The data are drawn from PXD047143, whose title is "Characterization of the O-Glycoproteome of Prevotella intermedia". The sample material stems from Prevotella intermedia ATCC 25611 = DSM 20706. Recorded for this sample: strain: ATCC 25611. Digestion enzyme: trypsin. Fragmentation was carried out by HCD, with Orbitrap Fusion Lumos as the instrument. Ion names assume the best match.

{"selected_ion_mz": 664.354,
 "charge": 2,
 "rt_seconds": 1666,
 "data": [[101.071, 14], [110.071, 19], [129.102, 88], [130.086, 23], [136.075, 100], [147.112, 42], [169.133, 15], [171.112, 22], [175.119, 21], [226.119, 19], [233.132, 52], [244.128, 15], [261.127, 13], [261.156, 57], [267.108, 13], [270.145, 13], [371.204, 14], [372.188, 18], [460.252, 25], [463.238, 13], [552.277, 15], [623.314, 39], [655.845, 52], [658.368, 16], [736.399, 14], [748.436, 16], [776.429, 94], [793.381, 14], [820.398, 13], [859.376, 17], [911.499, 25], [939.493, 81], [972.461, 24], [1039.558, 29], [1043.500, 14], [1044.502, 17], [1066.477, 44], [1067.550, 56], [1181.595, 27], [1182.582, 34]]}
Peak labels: 147.112 = y1+, 261.156 = y2+, 552.277 = y4+, 776.429 = b6+, 939.493 = b7+, 1067.550 = b8+, 1181.595 = b9+, 129.102 = y1-H2O+, 130.086 = y1-NH3+, 244.128 = y2-NH3+, 371.204 = y3-H2O+, 372.188 = y3-NH3+, 748.436 = a6+, 911.499 = a7+, 1039.558 = a8+, 655.845 = precursor-NH3++, 101.071 = imm. Q, 136.075 = imm. Y
ID: RTLYEIYQNK [90%]
Formula: C60H94N16O18
Monoisotopic mass: 1326.6932 Da
Share of listed intensity explained: 62%
Neutral mass: 1326.693 Da
Order taken from the database: R1-I6